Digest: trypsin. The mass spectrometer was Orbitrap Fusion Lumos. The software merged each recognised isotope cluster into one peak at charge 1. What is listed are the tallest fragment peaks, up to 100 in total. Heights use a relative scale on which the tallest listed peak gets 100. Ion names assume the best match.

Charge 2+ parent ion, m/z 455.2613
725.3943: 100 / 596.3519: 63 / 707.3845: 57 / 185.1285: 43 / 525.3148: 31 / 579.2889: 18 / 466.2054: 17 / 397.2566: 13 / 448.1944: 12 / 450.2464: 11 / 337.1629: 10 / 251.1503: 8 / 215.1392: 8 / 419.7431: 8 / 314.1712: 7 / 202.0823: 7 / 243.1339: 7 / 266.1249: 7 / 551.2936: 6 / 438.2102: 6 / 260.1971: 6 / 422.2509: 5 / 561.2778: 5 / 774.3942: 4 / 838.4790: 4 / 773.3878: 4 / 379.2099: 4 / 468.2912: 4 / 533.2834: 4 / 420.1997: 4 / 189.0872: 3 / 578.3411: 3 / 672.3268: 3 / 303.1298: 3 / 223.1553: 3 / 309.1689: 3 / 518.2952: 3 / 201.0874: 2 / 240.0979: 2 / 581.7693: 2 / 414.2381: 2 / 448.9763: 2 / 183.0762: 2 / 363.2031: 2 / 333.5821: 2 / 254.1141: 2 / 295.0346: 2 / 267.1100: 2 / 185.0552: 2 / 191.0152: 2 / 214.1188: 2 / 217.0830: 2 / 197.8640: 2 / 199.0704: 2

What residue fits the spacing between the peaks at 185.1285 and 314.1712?
The step is 129.0427; glutamate (E) has residue mass 129.0426 and matches it.

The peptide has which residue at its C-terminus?
K, that is, lysine.

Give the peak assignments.
* 260.1971 = y2 +IK
* 397.2566 = y3 +H
* 468.2912 = y4 +A
* 525.3148 = y5 +G
* 596.3519 = y6 +A
* 725.3943 = y7 +E
* 363.2031 = y7^2
* 838.4790 = y8 +L
* 419.7431 = y8^2
* 185.1285 = b2 +AL
* 314.1712 = b3 +E
* 707.3845 = y7-18
* 183.0762 = int EA-18
* 201.0874 = int EA
* 215.1392 = int LE-28
* 223.1553 = int HI-28
* 243.1339 = int LE
* 251.1503 = int HI
* 266.1249 = int GAH
* 337.1629 = int AGAH
* 379.2099 = int GAHI

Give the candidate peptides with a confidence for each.
ALEAGAHIK - 99%

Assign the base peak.
At m/z 725.3943: y7, corresponding to the last 7 residues (EAGAHIK), charge 1+.

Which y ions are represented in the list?
y2, y3, y4, y5, y6, y7 and y8.